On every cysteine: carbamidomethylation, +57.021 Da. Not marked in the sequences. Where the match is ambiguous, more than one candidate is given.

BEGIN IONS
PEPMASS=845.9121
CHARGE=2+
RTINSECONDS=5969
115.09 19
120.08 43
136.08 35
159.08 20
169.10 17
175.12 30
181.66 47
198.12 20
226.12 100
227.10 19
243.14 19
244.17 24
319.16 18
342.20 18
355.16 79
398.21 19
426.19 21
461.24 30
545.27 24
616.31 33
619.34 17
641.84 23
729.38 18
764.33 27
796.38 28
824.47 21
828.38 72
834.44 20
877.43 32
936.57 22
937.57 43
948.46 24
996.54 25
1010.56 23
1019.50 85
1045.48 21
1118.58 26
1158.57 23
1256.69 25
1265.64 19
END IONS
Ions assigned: 319.16 [y3], 461.24 [y5], 764.33 [y8], 877.43 [y9], 948.46 [y10], 1019.50 [y11], 1118.58 [y12], 1265.64 [y13], 226.12 [b2], 355.16 [b3], 426.19 [b4], 796.38 [b8-H2O], 198.12 [a2], 120.08 [imm. F]
Hits:
* PQEAFVAALSTDAAGDK, probability 90%
Chemical formula: C73H115N19O27
Calculated mass: 1689.8210 Da
Precursor error: -6.7 ppm
Matched intensity: 45%
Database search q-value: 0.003
Organism: Mycobacterium tuberculosis
Measured neutral mass: 1689.810 Da
Specificity: one end was not made by the enzyme
Residues whose order the peaks leave open: P1-Q2, S10-D12, G15-K17

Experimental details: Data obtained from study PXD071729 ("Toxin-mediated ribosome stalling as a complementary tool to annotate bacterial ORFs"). Biological source: Mycobacterium tuberculosis H37Rv. The protease used was trypsin. Mass spectrometer used: Orbitrap Eclipse.